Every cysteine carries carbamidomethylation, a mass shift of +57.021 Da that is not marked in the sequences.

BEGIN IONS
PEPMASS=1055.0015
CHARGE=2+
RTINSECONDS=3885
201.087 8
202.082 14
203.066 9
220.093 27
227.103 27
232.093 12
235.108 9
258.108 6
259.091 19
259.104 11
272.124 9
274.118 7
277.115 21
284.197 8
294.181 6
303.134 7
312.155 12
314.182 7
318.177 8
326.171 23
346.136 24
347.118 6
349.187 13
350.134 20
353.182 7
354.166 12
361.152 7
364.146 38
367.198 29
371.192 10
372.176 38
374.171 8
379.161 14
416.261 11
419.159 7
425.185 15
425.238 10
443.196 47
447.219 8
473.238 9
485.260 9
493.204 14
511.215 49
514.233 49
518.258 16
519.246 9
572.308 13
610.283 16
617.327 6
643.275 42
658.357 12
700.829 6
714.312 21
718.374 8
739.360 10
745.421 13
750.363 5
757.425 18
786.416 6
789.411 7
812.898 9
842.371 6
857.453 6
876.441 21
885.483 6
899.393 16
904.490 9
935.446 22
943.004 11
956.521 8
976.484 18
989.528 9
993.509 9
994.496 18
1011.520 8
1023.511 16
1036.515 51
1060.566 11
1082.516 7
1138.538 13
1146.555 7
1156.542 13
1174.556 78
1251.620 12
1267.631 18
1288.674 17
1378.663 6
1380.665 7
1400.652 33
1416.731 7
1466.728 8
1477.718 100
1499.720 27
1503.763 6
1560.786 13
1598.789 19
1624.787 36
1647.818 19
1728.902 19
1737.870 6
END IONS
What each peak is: 201.087 int(AE), 202.082 y_2-H2O, 203.066 y_2-NH3, 220.093 y_2, 227.103 int(PE), 232.093 int(SGS), 235.108 int(FS), 259.104 y_3-H2O, 272.124 int(AEA), 277.115 y_3, 312.155 b_3, 314.182 int(QGK), 326.171 int(PEV), 346.136 y_4-H2O, 347.118 y_4-NH3, 364.146 y_4, 374.171 int(FPE), 379.161 int(FSGS), 419.159 int(SMAE), 425.185 b_4-H2O, 425.238 int(PEVV), 443.196 b_4, 473.238 int(FPEV), 493.204 y_5-H2O, 511.215 y_5, 514.233 b_5, 572.308 int(PEVVF), 610.283 y_6, 643.275 b_6, 700.829 b_13²⁺, 714.312 b_7, 750.363 b_14²⁺, 842.371 b_8, 899.393 b_9, 935.446 y_9, 1082.516 y_10, 1146.555 a_11, 1156.542 b_11-H2O, 1174.556 b_11, 1267.631 y_12, 1378.663 y_13-NH3, 1400.652 b_13, 1466.728 y_14, 1499.720 b_14, 1598.789 b_15
Peptide: (pyro)-QISMAEAQGKFPEVVFSGSN (99%)
Formula: C93H141N23O31S; Monoisotopic mass: 2107.9885 Da; Precursor mass error: -0.0 ppm; Backbone bonds with an ion: 15 of 19; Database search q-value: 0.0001; Source protein: Probable small ribosomal subunit protein cS23 (slr0923, Q55385); Protein positions: 93-112; Organism: Synechocystis sp.; Stretches of unproven order: Q1-S3, P12-E13, S19-N20
Likely co-fragmented peptide: GEYLSGSQLDALSATVAEGNK [z=2] - 318.177 y_3, 350.134 b_3, 447.219 y_4, 518.258 y_5, 617.327 y_6, 718.374 y_7, 789.411 y_8, 876.441 y_9, 989.528 y_10, 1060.566 y_11, 1288.674 y_13, 1416.731 y_14, 1503.763 y_15, 1560.786 y_16, 1647.818 y_17

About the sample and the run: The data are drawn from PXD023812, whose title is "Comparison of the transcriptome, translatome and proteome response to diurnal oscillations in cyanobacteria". Species of origin: Synechocystis sp. PCC 6803 substr. GT-I. Sample details: strain: PCC 6803 substrain GT-I; material: cells; medium: BG-11; setting: turbidostat photobioreactor, artificial day-night light regime, 7% CO2. Digestion: trypsin. Data were collected with HCD fragmentation on Q Exactive HF.